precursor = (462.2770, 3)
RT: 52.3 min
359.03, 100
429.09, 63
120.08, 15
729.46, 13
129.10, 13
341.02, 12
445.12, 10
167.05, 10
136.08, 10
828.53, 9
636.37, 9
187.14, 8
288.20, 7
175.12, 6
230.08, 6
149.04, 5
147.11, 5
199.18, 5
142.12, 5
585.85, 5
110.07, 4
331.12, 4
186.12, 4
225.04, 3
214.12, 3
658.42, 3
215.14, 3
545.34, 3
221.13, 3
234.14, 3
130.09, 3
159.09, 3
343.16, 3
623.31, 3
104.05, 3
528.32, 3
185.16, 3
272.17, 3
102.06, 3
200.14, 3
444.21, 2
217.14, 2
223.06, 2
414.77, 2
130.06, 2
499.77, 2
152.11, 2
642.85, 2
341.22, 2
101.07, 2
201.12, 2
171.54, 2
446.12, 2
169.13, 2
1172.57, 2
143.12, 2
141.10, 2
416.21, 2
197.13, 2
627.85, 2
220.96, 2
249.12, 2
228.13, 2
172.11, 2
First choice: LTDNLVALKEIR
Conf.: 99%
Formula: C61H109N17O19 | Precursor mass error: +0.4 ppm | Share of listed intensity explained: 19% | Cleavages seen: 10 of 11 | Taxon: Homo sapiens | Observed mass: 1383.809 Da | Order not fixed by the main ion series: K9-E10
Annotation: 729.46 = y6; 828.53 = y7; 636.37 = y11²⁺; 187.14 = a2; 288.20 = y2; 175.12 = y1; 585.85 = y10²⁺; 658.42 = y5; 215.14 = b2; 545.34 = y4; 528.32 = y9²⁺; 102.06 = imm(E); 444.21 = b4; 414.77 = y7²⁺; 416.21 = a4; 197.13 = b2-H2O; 627.85 = y11-NH3²⁺

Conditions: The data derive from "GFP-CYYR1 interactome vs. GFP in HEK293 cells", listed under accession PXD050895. The material is from Homo sapiens. GFP-Trap pull-down from transfected HEK293 lysates, on-bead trypsin/LysC digestion, C18 StageTip desalting; nanoLC (50 cm C18, 91 min gradient) on Q Exactive HF-X, data-dependent top-20 HCD, label-free quantification. Recorded for this sample: strain: HEK293; material: cell lysate; extract: GFP-Trap affinity pull-down. Proteins were cut into peptides with trypsin. MS2 spectra: HCD, acquired on Q Exactive HF-X.